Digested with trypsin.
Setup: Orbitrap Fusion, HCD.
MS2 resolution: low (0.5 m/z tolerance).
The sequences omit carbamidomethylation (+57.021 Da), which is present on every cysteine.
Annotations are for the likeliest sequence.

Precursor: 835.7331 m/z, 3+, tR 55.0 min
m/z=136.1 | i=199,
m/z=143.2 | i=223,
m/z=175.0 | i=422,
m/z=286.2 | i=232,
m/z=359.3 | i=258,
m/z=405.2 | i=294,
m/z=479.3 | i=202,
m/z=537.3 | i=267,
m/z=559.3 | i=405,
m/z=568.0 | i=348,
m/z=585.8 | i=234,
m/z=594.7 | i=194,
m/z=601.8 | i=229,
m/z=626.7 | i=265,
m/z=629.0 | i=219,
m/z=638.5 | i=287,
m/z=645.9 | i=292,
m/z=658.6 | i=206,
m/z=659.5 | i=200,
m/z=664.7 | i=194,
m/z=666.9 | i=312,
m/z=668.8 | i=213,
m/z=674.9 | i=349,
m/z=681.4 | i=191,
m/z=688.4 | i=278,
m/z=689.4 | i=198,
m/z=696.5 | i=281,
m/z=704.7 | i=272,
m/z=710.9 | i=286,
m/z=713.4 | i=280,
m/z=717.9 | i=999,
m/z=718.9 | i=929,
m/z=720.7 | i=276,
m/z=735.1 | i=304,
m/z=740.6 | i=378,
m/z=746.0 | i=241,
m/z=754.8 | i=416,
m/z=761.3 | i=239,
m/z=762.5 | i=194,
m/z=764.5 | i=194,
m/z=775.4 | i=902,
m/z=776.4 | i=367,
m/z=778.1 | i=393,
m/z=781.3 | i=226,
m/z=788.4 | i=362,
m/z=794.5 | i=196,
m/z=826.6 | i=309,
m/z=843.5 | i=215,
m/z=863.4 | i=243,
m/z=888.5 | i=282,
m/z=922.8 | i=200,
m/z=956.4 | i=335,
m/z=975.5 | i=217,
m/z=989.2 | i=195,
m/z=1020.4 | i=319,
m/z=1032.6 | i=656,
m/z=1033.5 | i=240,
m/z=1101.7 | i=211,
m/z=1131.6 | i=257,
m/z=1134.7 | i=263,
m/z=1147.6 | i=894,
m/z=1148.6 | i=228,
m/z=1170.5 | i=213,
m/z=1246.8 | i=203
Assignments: 136.1 [imm. Y]; 143.2 [a2]; 175.0 [y1]; 286.2 [b3]; 359.3 [y3]; 479.3 [b5-H2O or y9-H2O++]; 559.3 [y5]; 585.8 [b13-H2O++]; 594.7 [b13++]; 688.4 [y6]; 775.4 [y7]; 776.4 [y7 isotope]; 788.4 [b8]; 888.5 [y8]; 975.5 [y9]; 1032.6 [y10]; 1033.5 [y10 isotope]; 1131.6 [b12]; 1147.6 [y11]; 1148.6 [y11 isotope]; 1170.5 [b13-H2O]; 1246.8 [y12]
Matches:
1. AVDPNAGYGANTGAVDGSLSEEAALR (confident)
Chemical formula: C104H165N31O41
Mass error: -0.2 ppm
Intensity explained: 37%
Precursor neutral mass: 2504.177 Da